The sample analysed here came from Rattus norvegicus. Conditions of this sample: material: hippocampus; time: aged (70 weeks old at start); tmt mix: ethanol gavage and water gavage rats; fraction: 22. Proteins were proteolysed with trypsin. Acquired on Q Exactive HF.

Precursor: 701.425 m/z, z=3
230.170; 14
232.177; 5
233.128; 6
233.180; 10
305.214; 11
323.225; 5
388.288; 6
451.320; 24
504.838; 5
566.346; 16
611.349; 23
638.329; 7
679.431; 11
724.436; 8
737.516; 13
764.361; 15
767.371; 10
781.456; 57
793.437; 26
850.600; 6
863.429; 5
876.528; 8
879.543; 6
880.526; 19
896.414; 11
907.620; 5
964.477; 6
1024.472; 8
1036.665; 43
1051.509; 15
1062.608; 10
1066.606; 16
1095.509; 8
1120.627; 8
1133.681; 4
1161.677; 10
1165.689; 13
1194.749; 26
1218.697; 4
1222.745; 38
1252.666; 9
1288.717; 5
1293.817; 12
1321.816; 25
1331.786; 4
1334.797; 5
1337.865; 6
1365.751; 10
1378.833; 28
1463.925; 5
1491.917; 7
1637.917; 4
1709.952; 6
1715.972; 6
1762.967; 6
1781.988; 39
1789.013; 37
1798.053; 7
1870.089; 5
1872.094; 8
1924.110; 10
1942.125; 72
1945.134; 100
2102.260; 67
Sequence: (tmtpro)-K(tmtpro)LGEWVGLC(cam)K(tmtpro)
Estimated confidence: 0.99
Alternatives: none
PTMs: a TMTpro tag on the N-terminus, a TMTpro tag on K1, carbamidomethylation on C9 and a TMTpro tag on K10
Chemical formula: C78[13C]21H163N17[15N]6O23S
Cleavages seen: 9 of 9
Annotation: 305.214 [tag ion], 451.320 [y1], 611.349 [y2], 724.436 [y3], 737.516 [b1], 781.456 [y4], 850.600 [b2], 880.526 [y5], 907.620 [b3], 1036.665 [b4], 1066.606 [y6], 1194.749 [a5], 1222.745 [b5], 1252.666 [y8], 1293.817 [a6], 1321.816 [b6], 1365.751 [y9], 1378.833 [b7], 1463.925 [a8], 1491.917 [b8], 2102.260 [p]
Further peaks fit a co-eluting peptide: (tmtpro)-ISSSNPYSTVTMDELR, 3+, precursor 702.02. Ions: 764.361 [y6], 793.437 [b5], 863.429 [y7], 964.477 [y8], 1051.509 [y9]